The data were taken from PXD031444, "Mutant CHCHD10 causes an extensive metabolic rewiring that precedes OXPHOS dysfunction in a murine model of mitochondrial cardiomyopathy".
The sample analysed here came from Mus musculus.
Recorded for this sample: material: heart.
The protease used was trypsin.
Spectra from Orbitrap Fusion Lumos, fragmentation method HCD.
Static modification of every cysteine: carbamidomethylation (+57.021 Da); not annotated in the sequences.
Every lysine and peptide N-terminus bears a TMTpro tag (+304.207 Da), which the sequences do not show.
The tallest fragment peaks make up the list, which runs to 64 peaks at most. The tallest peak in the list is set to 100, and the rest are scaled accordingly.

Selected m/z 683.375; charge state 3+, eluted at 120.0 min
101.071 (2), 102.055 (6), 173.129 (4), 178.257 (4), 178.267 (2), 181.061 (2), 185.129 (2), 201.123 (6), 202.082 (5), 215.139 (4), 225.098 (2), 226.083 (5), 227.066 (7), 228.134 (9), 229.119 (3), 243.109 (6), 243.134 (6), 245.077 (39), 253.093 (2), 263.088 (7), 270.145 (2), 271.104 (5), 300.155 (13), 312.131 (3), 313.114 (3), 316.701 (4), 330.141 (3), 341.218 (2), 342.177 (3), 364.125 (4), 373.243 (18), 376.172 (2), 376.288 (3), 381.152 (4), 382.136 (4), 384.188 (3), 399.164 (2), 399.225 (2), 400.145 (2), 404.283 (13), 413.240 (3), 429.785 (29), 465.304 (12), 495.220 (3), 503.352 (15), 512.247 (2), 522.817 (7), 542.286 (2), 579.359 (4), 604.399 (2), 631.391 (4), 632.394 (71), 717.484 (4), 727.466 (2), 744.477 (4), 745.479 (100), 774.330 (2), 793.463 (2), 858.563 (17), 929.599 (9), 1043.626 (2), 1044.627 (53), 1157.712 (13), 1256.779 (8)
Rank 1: VVELLADIVQNSSLED (prob. 99%)
PTMs: only the fixed ones
Theoretical neutral mass: 2047.1010 Da
Bond coverage: 11 of 15
Source protein: Cytochrome b-c1 complex subunit 1, mitochondrial (Uqcrc1, Q9CZ13)
Location: 143-158
Neutral mass: 2047.103 Da
Specificity: one end was not made by the enzyme
Order not shown by the fragments: Q10-S13, E15-D16
Marked peaks:
mz,ion
263.088,y2
376.172,y3
404.283,b1
503.352,b2
632.394,b3
745.479,b4
858.563,b5
929.599,b6
1044.627,b7
1157.712,b8
1256.779,b9
245.077,y2-H2O
774.330,y7-H2O
727.466,b4-H2O
376.288,a1
604.399,a3
717.484,a4
173.129,internal SL-CO
185.129,internal LA
201.123,internal SL
202.082,internal NS
215.139,internal EL-CO
228.134,internal VQ
229.119,internal VE
243.109,internal QN
243.134,internal EL
300.155,internal LAD
312.131,internal QNS-H2O
330.141,internal QNS
341.218,internal IVQ
342.177,internal VQN
399.225,internal ADIV
413.240,internal LLAD
101.071,imm Q
102.055,imm E